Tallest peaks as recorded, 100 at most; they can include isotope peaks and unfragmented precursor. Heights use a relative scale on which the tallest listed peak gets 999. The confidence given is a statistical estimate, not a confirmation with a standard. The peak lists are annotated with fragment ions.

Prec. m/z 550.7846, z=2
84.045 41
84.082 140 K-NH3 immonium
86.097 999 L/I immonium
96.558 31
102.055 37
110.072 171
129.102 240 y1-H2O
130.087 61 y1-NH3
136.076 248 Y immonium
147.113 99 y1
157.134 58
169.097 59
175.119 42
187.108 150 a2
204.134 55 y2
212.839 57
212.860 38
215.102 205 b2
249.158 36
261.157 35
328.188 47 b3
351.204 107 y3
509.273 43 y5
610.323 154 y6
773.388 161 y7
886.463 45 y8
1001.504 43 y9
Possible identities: {"VDIYTGTFGK": "high"}
PTMs: none
Precursor error: -0.3 ppm
Matched intensity: 82%
Cleavages seen: 8 of 9
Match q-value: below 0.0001
Residues whose order the peaks leave open: G6-T7

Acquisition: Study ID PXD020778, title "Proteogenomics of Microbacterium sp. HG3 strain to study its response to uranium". Source organism: Microbacterium sp. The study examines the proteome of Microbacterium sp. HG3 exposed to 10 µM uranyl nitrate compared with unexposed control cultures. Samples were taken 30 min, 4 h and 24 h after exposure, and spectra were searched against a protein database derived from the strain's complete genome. Recorded for this sample: strain: HG3. Protease for the digest: trypsin. The peptides were measured on Q Exactive HF.